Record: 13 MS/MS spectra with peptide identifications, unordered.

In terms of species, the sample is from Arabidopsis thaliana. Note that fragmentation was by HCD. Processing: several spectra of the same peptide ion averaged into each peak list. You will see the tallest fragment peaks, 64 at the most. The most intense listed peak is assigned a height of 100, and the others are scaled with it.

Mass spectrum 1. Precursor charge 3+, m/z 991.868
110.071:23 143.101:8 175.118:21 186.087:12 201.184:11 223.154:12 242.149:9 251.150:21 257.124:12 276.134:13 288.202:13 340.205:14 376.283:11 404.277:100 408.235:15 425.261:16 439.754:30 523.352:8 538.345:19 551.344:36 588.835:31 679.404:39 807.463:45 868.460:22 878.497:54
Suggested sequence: [iTRAQ8plex]-VFQQALQGAIGTLNSC[Carbamidomethyl]LSNELHLR (prob. 0.90)
Fragment assignments:
y1	175.12
y2	288.20
y3	425.26
y4	538.35
y7	868.46
b1	404.28
b2	551.34
b3	679.40
b4	807.46
b5	878.50
y3-NH3	408.24
a1	376.28
a2	523.35
internal QG	186.09
internal LH-CO	223.15
internal LQ	242.15
internal LH	251.15
internal QQ	257.12
internal FQ	276.13
imm(H)	110.07

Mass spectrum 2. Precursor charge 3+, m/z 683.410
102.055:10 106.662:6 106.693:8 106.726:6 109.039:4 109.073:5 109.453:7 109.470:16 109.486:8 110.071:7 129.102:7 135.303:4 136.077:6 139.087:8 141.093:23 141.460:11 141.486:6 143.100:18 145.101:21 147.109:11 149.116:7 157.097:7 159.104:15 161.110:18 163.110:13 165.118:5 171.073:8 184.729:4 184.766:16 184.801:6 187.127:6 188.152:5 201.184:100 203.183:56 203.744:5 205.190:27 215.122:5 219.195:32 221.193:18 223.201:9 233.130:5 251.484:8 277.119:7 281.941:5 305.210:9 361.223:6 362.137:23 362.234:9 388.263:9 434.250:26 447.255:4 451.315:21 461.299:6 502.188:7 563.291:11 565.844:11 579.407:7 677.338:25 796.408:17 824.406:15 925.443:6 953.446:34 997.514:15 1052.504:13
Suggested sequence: [iTRAQ8plex]-EEGGFEVIK[iTRAQ8plex]K[iTRAQ8plex] (prob. 0.99)
Fragment assignments:
y1	451.32
b1	434.25
b2	563.29
b4	677.34
b5	824.41
b6	953.45
b7	1052.50
a5	796.41
a6	925.44
imm(E)	102.06
cleaved tag	305.21

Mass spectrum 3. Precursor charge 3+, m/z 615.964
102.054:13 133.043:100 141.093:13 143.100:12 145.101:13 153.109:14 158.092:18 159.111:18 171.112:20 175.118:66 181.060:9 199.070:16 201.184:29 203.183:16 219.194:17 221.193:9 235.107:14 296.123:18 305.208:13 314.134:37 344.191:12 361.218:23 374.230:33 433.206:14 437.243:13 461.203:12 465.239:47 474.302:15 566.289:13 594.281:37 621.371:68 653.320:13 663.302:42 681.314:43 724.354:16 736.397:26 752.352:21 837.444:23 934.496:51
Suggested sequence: [iTRAQ8plex]-C[Carbamidomethyl]ESAC[Carbamidomethyl]PTDFLSVR (prob. 0.99)
Fragment assignments:
y1	175.12
y3	361.22
y4	474.30
y5	621.37
y6	736.40
y7	837.44
y8	934.50
b1	465.24
b2	594.28
b3	681.31
b4	752.35
y1-NH3	158.09
y3-NH3	344.19
b3-H2O	663.30
a1	437.24
a2	566.29
a3	653.32
a4	724.35
internal PTD-H2O	296.12
internal PTD	314.13
internal PTDF	461.20
imm(E)	102.05
imm(C(cam))	133.04
cleaved tag	305.21

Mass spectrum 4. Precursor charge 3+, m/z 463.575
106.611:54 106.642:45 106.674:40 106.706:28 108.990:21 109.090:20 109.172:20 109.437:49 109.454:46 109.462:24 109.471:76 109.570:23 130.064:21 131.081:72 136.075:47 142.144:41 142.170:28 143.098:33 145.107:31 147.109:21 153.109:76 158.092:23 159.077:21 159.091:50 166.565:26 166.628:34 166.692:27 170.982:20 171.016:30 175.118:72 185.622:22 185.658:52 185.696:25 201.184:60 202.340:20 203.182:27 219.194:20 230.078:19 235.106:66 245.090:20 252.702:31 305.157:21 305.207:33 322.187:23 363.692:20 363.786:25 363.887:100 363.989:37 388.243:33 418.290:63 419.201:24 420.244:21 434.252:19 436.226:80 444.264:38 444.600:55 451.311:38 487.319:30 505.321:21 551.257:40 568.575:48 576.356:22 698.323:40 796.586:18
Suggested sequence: [iTRAQ8plex]-ISADFDNFR (prob. 0.99)
Fragment assignments:
y1	175.12
y2	322.19
y3	436.23
y4	551.26
y5	698.32
b1	418.29
b2	505.32
b3	576.36
y1-NH3	158.09
y2-NH3	305.16
y3-NH3	419.20
b2-H2O	487.32
cleaved tag	305.21

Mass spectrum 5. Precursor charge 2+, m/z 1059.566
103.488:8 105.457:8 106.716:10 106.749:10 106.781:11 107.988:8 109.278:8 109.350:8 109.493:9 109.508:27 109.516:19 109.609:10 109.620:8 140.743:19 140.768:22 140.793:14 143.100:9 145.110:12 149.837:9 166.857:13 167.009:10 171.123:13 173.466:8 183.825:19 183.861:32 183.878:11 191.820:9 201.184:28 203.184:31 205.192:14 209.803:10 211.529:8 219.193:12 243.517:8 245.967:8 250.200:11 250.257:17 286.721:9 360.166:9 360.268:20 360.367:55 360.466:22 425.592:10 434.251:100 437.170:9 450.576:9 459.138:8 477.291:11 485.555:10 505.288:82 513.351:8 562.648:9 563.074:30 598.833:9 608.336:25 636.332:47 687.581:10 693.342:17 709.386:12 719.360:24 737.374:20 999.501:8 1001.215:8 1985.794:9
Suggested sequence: [iTRAQ8plex]-EAMTPLSEFEDK[iTRAQ8plex]L (prob. 0.90)
Fragment assignments:
b1	434.25
b2	505.29
b3	636.33
b4	737.37
b4-H2O	719.36
a2	477.29
a3	608.34
a4	709.39

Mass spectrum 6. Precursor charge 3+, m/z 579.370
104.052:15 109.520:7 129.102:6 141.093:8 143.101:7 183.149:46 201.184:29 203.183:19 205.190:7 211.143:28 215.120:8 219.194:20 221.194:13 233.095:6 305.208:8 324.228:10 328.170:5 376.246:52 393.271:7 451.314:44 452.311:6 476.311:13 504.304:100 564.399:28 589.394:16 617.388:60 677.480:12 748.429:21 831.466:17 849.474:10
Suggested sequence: [iTRAQ8plex]-AQLMTPLLLK[iTRAQ8plex] (prob. 0.99)
Fragment assignments:
y1	451.31
y2	564.40
y3	677.48
b1	376.25
b2	504.30
b3	617.39
b4	748.43
b5	849.47
b5-H2O	831.47
a2	476.31
a3	589.39
internal PL-CO	183.15
internal PL	211.14
internal MT	233.10
internal PLL	324.23
imm(M)	104.05
cleaved tag	305.21
y1 isotope	452.31

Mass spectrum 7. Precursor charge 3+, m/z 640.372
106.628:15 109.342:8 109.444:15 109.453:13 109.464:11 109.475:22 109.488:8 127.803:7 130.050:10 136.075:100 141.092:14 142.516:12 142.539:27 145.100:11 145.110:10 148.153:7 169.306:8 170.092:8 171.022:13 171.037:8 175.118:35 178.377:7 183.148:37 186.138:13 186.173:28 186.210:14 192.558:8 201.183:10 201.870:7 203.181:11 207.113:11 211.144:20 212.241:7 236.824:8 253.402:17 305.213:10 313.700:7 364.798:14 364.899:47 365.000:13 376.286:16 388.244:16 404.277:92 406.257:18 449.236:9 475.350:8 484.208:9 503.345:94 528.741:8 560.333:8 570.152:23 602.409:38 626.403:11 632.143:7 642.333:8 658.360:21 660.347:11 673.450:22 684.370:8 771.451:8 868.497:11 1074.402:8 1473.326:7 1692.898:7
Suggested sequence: [iTRAQ8plex]-VVVAYGGTPINQQLR (prob. 0.99)
Fragment assignments:
y1	175.12
y5	658.36
y6	771.45
y7	868.50
b1	404.28
b2	503.35
b3	602.41
b4	673.45
a1	376.29
a2	475.35
imm(Y)	136.08
cleaved tag	305.21

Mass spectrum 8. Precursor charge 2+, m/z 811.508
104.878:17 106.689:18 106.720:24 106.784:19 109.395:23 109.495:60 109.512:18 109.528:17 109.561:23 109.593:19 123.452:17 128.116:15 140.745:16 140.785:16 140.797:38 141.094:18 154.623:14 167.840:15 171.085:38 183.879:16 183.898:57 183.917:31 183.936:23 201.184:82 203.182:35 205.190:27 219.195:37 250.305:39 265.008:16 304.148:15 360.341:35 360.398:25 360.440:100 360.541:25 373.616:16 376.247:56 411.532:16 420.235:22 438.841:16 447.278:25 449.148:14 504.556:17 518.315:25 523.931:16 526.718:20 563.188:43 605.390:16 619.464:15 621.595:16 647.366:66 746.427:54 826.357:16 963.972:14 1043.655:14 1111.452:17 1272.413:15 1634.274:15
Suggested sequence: [iTRAQ8plex]-AAAEVLALQK[iTRAQ8plex] (prob. 0.99)
Fragment assignments:
b1	376.25
b2	447.28
b3	518.32
b4	647.37
b5	746.43
b8	1043.66

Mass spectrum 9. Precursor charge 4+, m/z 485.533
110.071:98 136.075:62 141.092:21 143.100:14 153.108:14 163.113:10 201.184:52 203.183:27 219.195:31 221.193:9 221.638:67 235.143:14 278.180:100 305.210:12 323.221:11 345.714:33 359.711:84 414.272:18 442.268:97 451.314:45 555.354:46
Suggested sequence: [iTRAQ8plex]-HLYVQVIDDTK[iTRAQ8plex] (prob. 0.90)
Fragment assignments:
y1	451.31
b1	442.27
b1²⁺	221.64
b2	555.35
b2²⁺	278.18
b3²⁺	359.71
a1	414.27
imm(H)	110.07
imm(Y)	136.08
cleaved tag	305.21

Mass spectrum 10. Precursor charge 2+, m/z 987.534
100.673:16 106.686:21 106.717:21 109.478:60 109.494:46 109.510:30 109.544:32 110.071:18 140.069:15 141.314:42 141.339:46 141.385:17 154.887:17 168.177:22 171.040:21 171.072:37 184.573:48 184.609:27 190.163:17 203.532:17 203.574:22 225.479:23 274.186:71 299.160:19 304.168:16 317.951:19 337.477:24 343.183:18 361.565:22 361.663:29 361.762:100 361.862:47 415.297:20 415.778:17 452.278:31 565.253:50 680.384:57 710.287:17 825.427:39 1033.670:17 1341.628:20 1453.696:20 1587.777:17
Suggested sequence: [iTRAQ8plex]-FLDILQDLHGEDVR (prob. 0.90)
Fragment assignments:
y2	274.19
y7	825.43
b1	452.28
b3	680.38
imm(H)	110.07

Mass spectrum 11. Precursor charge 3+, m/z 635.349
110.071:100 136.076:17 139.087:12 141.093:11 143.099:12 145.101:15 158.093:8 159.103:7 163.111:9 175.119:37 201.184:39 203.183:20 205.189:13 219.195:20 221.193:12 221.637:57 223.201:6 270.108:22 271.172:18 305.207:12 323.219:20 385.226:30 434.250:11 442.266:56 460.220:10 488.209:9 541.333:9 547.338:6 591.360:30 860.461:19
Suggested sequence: [iTRAQ8plex]-HVLDFQPGDAFVVR (prob. 0.90)
Fragment assignments:
y1	175.12
y5	591.36
y8	860.46
b1	442.27
b1²⁺	221.64
b2	541.33
b2²⁺	271.17
b4²⁺	385.23
y1-NH3	158.09
internal PGD	270.11
internal DFQP	488.21
imm(H)	110.07
cleaved tag	305.21

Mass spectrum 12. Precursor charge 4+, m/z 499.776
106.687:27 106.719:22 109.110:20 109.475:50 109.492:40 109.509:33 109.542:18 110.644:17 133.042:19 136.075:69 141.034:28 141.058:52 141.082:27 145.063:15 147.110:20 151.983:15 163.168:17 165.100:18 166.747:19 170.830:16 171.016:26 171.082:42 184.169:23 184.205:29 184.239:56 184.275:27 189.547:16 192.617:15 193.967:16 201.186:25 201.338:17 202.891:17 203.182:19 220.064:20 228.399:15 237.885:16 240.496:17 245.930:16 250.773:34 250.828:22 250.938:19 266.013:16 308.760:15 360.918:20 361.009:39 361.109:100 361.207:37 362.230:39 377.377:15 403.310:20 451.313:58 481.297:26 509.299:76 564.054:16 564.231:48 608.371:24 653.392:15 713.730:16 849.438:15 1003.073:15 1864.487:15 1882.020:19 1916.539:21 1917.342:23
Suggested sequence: [iTRAQ8plex]-GFVQFC[Carbamidomethyl]YEPIK[iTRAQ8plex] (prob. 0.90)
Fragment assignments:
y1	451.31
b1	362.23
b2	509.30
b3	608.37
a2	481.30
imm(C(cam))	133.04
imm(Y)	136.08

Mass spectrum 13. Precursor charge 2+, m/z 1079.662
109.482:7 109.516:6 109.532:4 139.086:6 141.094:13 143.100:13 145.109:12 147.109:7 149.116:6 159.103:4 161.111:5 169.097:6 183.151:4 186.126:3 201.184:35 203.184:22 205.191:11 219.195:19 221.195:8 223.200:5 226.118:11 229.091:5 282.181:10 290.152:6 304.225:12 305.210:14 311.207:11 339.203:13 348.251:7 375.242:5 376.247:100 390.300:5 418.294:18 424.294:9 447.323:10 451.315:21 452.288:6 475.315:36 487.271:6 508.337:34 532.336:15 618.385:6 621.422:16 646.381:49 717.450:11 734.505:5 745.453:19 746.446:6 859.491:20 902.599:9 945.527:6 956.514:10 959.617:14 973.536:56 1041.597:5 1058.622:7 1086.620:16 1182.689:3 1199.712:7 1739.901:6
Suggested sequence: [iTRAQ8plex]-AVGNVNNIIGPALIGK[iTRAQ8plex] (prob. 0.99)
Fragment assignments:
y1	451.32
y2	508.34
y3	621.42
y4	734.51
y6	902.60
y7	959.62
b1	376.25
b2	475.32
b3	532.34
b4	646.38
b5	745.45
b6	859.49
b7	973.54
b8	1086.62
b9	1199.71
b7-NH3	956.51
b9-NH3	1182.69
a1	348.25
a2	447.32
a4	618.39
a5	717.45
a7	945.53
a8	1058.62
internal PA	169.10
internal GPA	226.12
internal NN	229.09
internal PAL	282.18
internal IGPA	339.20
internal PALIG	452.29
cleaved tag	305.21
b5 isotope	746.45